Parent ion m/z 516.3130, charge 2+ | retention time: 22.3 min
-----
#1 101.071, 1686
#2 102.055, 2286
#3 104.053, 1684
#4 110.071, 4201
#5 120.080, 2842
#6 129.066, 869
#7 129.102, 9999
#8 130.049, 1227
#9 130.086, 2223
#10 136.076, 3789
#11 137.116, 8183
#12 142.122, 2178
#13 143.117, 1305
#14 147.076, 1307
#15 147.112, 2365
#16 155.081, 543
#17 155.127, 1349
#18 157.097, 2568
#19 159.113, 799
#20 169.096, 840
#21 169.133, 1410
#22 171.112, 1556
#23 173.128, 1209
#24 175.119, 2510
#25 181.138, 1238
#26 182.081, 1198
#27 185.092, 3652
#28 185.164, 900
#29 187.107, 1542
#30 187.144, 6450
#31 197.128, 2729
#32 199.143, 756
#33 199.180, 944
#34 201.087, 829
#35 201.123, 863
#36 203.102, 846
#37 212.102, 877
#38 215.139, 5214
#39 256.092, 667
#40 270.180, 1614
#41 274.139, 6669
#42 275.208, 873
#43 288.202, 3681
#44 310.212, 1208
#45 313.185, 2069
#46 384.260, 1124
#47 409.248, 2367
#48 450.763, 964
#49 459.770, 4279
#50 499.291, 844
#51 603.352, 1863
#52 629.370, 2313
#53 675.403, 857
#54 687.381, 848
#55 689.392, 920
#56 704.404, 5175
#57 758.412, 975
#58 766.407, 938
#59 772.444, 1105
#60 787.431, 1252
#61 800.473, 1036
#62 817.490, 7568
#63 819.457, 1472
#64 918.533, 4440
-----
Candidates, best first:
1. ITLTSRNVK, very high, 99%
PTMs: none
Elemental formula: C44H82N14O14
Theoretical neutral mass: 1030.6135 Da
Bond coverage: 5 of 8
Protein: Small ribosomal subunit protein uS10 (RPS20, P60866)
Assignments: 129.102 (y1-H2O) | 817.490 (y7) | 187.144 (a2) | 215.139 (b2) | 704.404 (y6) | 918.533 (y8) | 459.770 (y8^2) | 197.128 (b2-H2O) | 409.248 (y7^2) | 147.112 (y1) | 130.086 (y1-NH3) | 603.352 (y5) | 310.212 (b3-H2O) | 450.763 (y8-H2O^2) | 687.381 (y6-NH3)

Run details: The sample was sourced from Homo sapiens. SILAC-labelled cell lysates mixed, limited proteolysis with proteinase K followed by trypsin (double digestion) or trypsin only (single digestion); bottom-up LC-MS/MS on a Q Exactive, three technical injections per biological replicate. Sample conditions: material: cell lysate; method: SILAC, Q Exactive; silac pair: MCF-10A vs MCF-7. Digested with trypsin. MS2 fragmentation method: HCD.